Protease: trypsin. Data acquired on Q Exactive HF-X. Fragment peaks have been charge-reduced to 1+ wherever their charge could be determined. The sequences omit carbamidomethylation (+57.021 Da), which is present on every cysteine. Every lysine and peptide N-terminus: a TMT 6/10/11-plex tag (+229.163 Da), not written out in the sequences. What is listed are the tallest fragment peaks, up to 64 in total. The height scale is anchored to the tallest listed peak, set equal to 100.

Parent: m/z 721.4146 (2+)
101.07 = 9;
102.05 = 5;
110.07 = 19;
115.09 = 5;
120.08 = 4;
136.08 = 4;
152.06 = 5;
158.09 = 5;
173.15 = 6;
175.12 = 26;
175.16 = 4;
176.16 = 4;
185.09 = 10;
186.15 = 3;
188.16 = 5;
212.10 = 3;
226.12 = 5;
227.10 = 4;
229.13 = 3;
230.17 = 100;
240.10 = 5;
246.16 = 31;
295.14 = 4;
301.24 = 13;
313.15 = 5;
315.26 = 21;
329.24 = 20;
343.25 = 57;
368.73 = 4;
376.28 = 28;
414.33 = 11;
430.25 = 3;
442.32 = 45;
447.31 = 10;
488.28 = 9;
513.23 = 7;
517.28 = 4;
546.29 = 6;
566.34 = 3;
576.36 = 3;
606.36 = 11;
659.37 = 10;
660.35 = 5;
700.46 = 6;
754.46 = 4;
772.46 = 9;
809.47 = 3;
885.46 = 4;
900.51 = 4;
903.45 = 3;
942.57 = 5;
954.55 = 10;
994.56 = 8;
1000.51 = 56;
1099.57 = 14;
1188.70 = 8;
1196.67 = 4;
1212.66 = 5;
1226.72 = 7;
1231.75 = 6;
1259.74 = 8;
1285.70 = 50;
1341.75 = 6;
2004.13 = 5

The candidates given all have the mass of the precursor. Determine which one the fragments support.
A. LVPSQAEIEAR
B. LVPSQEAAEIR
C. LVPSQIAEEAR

A
The matched b and y ions number 11 for A, 9 for B and 9 for C.

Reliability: 0.99
Annotation:
230.17: whole tag
343.25: b1
1000.51: y9
442.32: b2
246.16: y2
175.12: y1
315.26: a1
1099.57: y10
414.33: a2
954.55: b7
101.07: immonium Q
488.28: y4
513.23: internal PSQAE
102.05: immonium E
313.15: internal PSQ
158.09: y1-NH3
295.14: internal PSQ-H2O
754.46: b5
1196.67: b9
229.13: y2-NH3
903.45: y8